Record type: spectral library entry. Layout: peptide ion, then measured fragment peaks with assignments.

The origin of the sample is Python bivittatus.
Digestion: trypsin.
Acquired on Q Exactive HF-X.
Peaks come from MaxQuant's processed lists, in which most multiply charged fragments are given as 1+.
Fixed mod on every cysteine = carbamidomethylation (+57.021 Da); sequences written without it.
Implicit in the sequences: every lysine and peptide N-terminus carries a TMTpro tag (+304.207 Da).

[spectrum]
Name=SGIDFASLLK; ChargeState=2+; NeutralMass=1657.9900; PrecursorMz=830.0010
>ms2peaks
110.072 : 15.6%
120.081 : 10.0% [F immonium]
136.076 : 6.8%
159.092 : 2.1%
173.149 : 3.8%
175.119 : 6.9%
179.170 : 4.4%
230.170 : 25.3%
232.177 : 5.1%
233.180 : 10.9%
305.214 : 21.7% [whole tag]
323.225 : 11.6%
364.250 : 2.1% [a1]
376.251 : 3.1%
388.288 : 7.5%
392.246 : 11.5% [b1]
404.282 : 3.1%
418.299 : 3.0%
424.287 : 2.9%
449.268 : 7.8% [b2]
451.319 : 52.9% [y1]
452.283 : 7.6%
509.305 : 2.4%
517.366 : 3.1%
534.357 : 9.2% [a3]
562.352 : 11.1% [b3]
564.404 : 20.0% [y2]
598.387 : 4.2%
628.378 : 3.1%
656.373 : 3.2%
677.378 : 37.7% [b4]
677.487 : 10.3% [y3]
697.457 : 2.2%
764.520 : 14.2% [y4]
807.440 : 2.1%
821.000 : 3.5% [precursor-18^2+]
824.447 : 11.8% [b5]
826.502 : 5.7%
835.556 : 8.4% [y5]
852.479 : 2.2%
867.491 : 3.5% [a6]
883.495 : 4.1%
895.483 : 23.3% [b6]
962.458 : 2.5%
964.506 : 10.5% [b7-18]
982.517 : 15.5% [b7]
982.626 : 19.1% [y6]
1067.607 : 3.5% [a8]
1077.589 : 13.4% [b8-18]
1095.601 : 14.2% [b8]
1097.652 : 6.7% [y7]
1103.578 : 10.1%
1188.668 : 2.7%
1208.686 : 14.4% [b9]
1267.762 : 5.5% [y9]
1354.796 : 6.0%
1426.826 : 2.5%
1429.833 : 5.2%
1480.848 : 2.3%
1485.861 : 5.5%
1497.865 : 43.4%
1502.880 : 66.2%
1658.999 : 100.0% [precursor]
2333.112 : 3.1%
Certainty: 99%

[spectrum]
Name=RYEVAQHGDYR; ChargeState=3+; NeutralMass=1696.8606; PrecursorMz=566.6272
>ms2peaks
110.072 : 20.3% [H immonium]
112.087 : 4.1% [R-17 immonium]
113.071 : 2.4%
115.087 : 1.6%
136.076 : 8.4% [Y immonium]
147.884 : 1.6%
158.092 : 3.3% [y1-17]
175.119 : 19.8% [y1]
195.088 : 1.6% [int(HG)]
206.093 : 3.8%
210.201 : 11.7%
212.934 : 1.6%
230.170 : 2.0%
297.188 : 1.6%
305.215 : 2.0% [whole tag]
310.114 : 4.3% [int(HGD)]
321.156 : 5.7% [y2-17]
323.225 : 5.0%
324.148 : 2.9% [y5^2+]
338.182 : 100.0% [y2]
363.217 : 3.4%
377.214 : 3.3% [b3^2+]
409.850 : 2.5%
433.273 : 2.3%
462.267 : 1.7% [b5^2+]
500.763 : 2.0%
510.230 : 4.5% [y4]
512.298 : 2.9%
518.796 : 5.6%
560.952 : 4.2% [precursor-17^3+]
580.828 : 3.9%
584.847 : 1.8%
594.825 : 2.8% [b7^2+]
607.351 : 2.4% [b2-17]
630.266 : 1.8% [y5-17]
644.858 : 3.3%
647.289 : 6.2% [y5]
732.843 : 1.6%
736.395 : 4.1% [b3-17]
753.426 : 1.8% [b3]
762.864 : 2.0%
775.350 : 3.2% [y6]
782.868 : 1.8%
785.875 : 2.1%
835.462 : 3.3% [b4-17]
846.384 : 2.4% [y7]
867.466 : 1.8%
923.528 : 2.7% [b5]
945.451 : 3.7% [y8]
970.894 : 1.7%
1000.515 : 1.9%
1023.589 : 3.1% [a6]
1051.582 : 20.9% [b6]
1199.555 : 11.0%
1201.552 : 4.0%
1204.568 : 18.9%
1237.557 : 5.1% [y10]
1273.802 : 1.8%
1343.664 : 7.1% [b9-17]
1360.691 : 40.2% [b9]
1471.746 : 1.8%
1536.730 : 19.0%
1540.740 : 28.9%
1697.865 : 34.3% [precursor]
Certainty: 99%

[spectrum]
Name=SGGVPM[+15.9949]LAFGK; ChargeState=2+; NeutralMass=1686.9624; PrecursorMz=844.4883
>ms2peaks
174.160 : 3.5%
179.170 : 1.9%
181.097 : 1.8%
230.170 : 10.3%
232.177 : 4.2%
233.180 : 10.3%
245.095 : 5.2%
277.220 : 2.1%
305.214 : 10.7% [whole tag]
323.225 : 2.4%
358.179 : 2.7% [int(PM[+15.9949]L)]
364.251 : 3.2% [a1]
365.219 : 1.9%
388.288 : 3.1%
392.246 : 12.3% [b1]
429.217 : 3.0% [int(PM[+15.9949]LA)]
449.268 : 4.3% [b2]
451.320 : 12.5% [y1]
506.289 : 34.9% [b3]
508.341 : 29.6% [y2]
577.363 : 47.9% [a4]
605.358 : 78.3% [b4]
655.410 : 26.7% [y3]
715.413 : 2.2%
726.447 : 18.5% [y4]
773.407 : 10.3%
785.447 : 8.6% [b6-64]
839.532 : 10.3% [y5]
849.445 : 5.3% [b6]
858.485 : 3.1%
859.486 : 8.2%
862.499 : 6.6%
870.535 : 1.8%
898.531 : 6.9% [b7-64]
922.568 : 3.6% [y6-64]
923.484 : 5.7%
962.530 : 5.0% [b7]
969.569 : 11.8% [b8-64]
991.592 : 3.2%
1019.621 : 65.3% [y7-64]
1033.568 : 5.5% [b8]
1083.619 : 22.4% [y7]
1116.636 : 5.9% [b9-64]
1118.690 : 1.8% [y8-64]
1173.655 : 2.3% [b10-64]
1175.710 : 1.8% [y9-64]
1180.635 : 2.7% [b9]
1232.735 : 4.8% [y10-64]
1296.731 : 1.9% [y10]
1319.762 : 2.8%
1391.801 : 2.7%
1394.814 : 2.6%
1445.819 : 2.9%
1455.795 : 2.1%
1462.834 : 44.6%
1466.848 : 38.2%
1510.812 : 2.3%
1526.832 : 13.0%
1530.843 : 11.4%
1553.893 : 7.4%
1605.961 : 2.7%
1623.972 : 100.0%
1672.945 : 3.6%
1687.971 : 32.3% [precursor]
Certainty: 99%